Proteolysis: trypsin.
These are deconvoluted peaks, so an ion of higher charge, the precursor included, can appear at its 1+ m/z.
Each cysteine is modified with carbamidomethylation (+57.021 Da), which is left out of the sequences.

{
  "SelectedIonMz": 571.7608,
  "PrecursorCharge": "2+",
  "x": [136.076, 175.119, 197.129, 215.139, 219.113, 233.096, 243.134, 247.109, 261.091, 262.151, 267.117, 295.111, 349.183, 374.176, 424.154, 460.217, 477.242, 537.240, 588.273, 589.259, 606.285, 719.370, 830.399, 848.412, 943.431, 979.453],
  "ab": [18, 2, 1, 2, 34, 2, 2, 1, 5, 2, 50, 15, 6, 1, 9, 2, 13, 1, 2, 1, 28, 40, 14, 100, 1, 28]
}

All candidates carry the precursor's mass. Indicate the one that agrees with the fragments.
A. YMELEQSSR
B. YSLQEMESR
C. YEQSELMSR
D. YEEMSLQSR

The peptide is YMELEQSSR (A).

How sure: confident, 99%
Fragment assignments: imm Y at 136.076, y1 at 175.119, int(EL-CO) at 215.139, int(ME-CO) at 233.096, int(EL) at 243.134, int(ME) at 261.091, y2 at 262.151, a2 at 267.117, b2 at 295.111, y3 at 349.183, int(MEL) at 374.176, b3 at 424.154, y4-NH3 at 460.217, y4 at 477.242, b4 at 537.240, y5-H2O at 588.273, y5-NH3 at 589.259, y5 at 606.285, y6 at 719.370, y7-H2O at 830.399, y7 at 848.412, y8 at 979.453